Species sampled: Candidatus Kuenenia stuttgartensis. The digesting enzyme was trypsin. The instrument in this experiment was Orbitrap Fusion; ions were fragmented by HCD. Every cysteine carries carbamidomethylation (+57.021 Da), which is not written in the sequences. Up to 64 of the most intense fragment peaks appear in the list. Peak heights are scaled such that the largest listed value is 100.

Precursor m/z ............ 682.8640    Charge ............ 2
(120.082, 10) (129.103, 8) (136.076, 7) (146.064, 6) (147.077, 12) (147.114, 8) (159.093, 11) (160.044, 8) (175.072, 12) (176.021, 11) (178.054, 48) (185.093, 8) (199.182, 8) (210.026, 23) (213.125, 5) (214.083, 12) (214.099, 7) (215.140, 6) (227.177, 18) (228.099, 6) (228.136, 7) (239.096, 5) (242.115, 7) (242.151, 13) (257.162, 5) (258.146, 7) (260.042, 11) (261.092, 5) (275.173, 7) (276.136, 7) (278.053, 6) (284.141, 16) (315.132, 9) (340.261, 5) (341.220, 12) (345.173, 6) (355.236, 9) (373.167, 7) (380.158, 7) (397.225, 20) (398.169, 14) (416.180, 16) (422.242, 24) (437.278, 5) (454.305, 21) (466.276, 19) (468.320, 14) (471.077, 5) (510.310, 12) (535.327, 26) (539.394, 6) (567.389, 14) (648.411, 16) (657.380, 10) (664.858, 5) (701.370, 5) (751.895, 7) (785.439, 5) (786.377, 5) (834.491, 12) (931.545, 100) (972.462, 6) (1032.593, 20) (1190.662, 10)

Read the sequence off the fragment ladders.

Precursor neutral mass is 1363.713 Da (m/z 682.8640, charge state 2+).

The y ladder begins at 19.018 (water plus a proton) and is read from the C-terminus:
y1 147.114: +128.096 = K
y2 275.173: +128.059 = Q
y3 422.242: +147.069 = F
y4 535.327: +113.085 = L/I
y5 648.411: +113.084 = L/I
y6 834.491: +186.080 = W
y7 931.545: +97.054 = P
y8 1032.593: +101.048 = T
y10 1190.662: +158.069 = a gap that fits A + S, or G + T (order open)
Step from the final y ion to the whole peptide (MH+): 174.06 = a gap consistent with S + S

Sequence with mass gaps: <gap 174.06><gap 158.069>TPWLLFQK. Mass does not tell L from I, so L stands for either.

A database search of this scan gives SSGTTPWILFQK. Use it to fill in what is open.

SS accounts for the 174.06 gap (calc. 174.064).
GT accounts for the 158.069 gap (calc. 158.069).
Peptide mass: 1363.714 Da (calculated).

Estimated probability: 99%
Marked peaks:
120.08 imm. F
129.10 y1-18
147.08 a2
147.11 y1
159.09 imm. W
175.07 b2
199.18 IL-28 internal
214.08 b3-18
227.18 IL internal
257.16 y2-18
258.15 y2-17
275.17 y2
276.14 FQ internal
284.14 PW internal
315.13 b4-18
397.23 PWI internal
416.18 b5-18
422.24 y3
466.28 y7^2+
510.31 PWIL internal
535.33 y4
648.41 y5
657.38 PWILF internal
785.44 PWILFQ internal
834.49 y6
931.55 y7
1032.59 y8
1190.66 y10